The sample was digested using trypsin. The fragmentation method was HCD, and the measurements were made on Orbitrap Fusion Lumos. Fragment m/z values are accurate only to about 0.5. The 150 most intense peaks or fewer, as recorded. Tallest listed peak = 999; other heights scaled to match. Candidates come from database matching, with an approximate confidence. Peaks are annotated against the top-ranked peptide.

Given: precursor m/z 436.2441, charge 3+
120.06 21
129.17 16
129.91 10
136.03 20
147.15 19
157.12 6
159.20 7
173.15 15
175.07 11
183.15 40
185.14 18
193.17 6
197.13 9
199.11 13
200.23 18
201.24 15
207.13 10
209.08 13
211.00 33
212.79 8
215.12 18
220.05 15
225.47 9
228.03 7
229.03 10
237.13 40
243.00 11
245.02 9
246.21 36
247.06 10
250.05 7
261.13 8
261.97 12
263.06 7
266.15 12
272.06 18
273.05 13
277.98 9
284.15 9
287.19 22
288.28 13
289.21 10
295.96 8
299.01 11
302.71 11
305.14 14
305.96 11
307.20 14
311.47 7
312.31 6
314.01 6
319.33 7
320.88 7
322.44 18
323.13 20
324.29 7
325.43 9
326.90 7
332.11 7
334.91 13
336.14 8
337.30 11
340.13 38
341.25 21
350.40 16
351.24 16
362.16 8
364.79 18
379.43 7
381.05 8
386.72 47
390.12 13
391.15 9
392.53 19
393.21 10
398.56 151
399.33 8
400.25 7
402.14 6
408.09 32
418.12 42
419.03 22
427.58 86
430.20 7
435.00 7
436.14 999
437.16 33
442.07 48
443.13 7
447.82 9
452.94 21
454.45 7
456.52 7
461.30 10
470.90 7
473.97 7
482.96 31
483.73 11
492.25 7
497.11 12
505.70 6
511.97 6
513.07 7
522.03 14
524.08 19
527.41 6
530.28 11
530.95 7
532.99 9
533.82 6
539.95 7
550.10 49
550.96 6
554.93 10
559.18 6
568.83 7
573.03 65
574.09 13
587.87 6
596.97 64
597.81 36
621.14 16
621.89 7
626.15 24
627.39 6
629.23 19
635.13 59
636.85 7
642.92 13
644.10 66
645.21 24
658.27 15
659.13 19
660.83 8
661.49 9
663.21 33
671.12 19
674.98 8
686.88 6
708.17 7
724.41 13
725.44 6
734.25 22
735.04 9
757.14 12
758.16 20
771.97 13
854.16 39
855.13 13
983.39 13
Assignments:
ion	m/z
y4	442.07
y5	573.03
y6	644.10
y6++	322.44
y7	757.14
y8++	427.58
y9	983.39
y11++	596.97
y11+++	398.56
b2	211.00
b5	550.10
b6	663.21
b7	734.25
y4 isotope	443.13
b5 isotope	550.96
y5 isotope	574.09
Sequence: LPIEPLAMTGHK
Confidence in the match: near certain, 99%
Modifications: none
Calculated monoisotopic mass: 1305.7115 Da
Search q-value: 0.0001